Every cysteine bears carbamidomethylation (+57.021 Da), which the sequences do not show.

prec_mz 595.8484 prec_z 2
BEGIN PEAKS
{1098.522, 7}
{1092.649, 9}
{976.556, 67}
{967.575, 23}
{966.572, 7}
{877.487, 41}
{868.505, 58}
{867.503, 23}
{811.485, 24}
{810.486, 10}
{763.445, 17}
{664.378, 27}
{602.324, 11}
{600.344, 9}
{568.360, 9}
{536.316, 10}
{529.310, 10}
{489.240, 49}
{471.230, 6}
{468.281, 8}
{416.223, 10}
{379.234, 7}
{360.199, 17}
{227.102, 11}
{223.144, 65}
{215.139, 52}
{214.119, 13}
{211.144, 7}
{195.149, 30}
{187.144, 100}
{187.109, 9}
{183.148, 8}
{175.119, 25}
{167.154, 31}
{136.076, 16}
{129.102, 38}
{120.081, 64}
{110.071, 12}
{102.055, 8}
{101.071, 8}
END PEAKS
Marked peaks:
175.12  y1 +R
536.32  y4 +TLF
664.38  y5 +Q
763.45  y6 +V
877.49  y7 +N
976.56  y8 +V
215.14  b2 +TI
187.14  a2
214.12  int VN
101.07  immonium Q
120.08  immonium F
Suggested sequence: TIVNVQTLFR
Estimated probability: 0.99
Modified residues: none | Formula: C54H91N15O15 | Error: +0.3 ppm | Explained intensity: 44% | Bonds covered: 6 of 9

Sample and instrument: Species listed for the study: Mus musculus and Rattus norvegicus. Conditions of this sample: material: brain membrane fraction; treatment: none (input membranes); method: Q Exactive HF-X, HCD top25. Protease for the digest: trypsin. MS2 fragmentation method: HCD.